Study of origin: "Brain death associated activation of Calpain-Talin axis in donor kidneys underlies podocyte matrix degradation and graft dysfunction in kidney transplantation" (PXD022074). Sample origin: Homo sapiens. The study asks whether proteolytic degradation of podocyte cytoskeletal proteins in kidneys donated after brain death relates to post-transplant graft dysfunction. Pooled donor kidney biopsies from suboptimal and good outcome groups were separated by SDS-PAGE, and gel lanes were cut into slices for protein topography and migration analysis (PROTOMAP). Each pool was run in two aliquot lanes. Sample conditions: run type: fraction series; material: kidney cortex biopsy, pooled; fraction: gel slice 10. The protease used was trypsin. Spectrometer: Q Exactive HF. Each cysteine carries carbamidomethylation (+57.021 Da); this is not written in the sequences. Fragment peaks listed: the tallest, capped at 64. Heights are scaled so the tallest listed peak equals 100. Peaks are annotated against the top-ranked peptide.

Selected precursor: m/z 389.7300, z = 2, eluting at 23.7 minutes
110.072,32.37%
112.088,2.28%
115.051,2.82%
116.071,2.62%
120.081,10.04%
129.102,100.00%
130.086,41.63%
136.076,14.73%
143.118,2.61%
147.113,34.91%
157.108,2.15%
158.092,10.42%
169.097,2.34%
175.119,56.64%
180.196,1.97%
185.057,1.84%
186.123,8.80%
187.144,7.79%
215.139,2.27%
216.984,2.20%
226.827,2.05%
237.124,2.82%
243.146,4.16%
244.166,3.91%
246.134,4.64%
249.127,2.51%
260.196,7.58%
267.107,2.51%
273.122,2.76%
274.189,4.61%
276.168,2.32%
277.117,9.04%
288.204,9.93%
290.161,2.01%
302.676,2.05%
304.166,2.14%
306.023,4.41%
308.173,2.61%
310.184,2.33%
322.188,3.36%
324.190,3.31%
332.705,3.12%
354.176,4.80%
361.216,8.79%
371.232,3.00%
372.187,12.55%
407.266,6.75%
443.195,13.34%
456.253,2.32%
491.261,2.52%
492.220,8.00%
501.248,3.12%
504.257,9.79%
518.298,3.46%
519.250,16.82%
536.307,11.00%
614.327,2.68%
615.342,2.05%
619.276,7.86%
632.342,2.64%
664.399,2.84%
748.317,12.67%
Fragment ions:
147.113  y1+ +K
260.196  y2+ +L
407.266  y3+ +F
536.307  y4+ +E
664.399  y5+ +K
332.705  y5++
361.216  y6++ +G
115.051  b2+ +GG
243.146  b3+ +K
372.187  b4+ +E
519.250  b5+ +F
632.342  b6+ +L
129.102  y1-H2O+
130.086  y1-NH3+
518.298  y4-H2O+
324.190  y5-NH3++
354.176  b4-H2O+
501.248  b5-H2O+
614.327  b6-H2O+
491.261  a5+
120.081  Imm-F
Assignment: GGKEFLK [fairly confident, 90%]
Modified residues: none | Molecular formula: C36H59N9O10 | Theoretical neutral mass: 777.4385 Da | From protein: Carnitine O-palmitoyltransferase 2, mitochondrial (CPT2, P23786) | Residues: 451-457 | Precursor neutral mass: 777.445 Da | Residues whose order the peaks leave open: none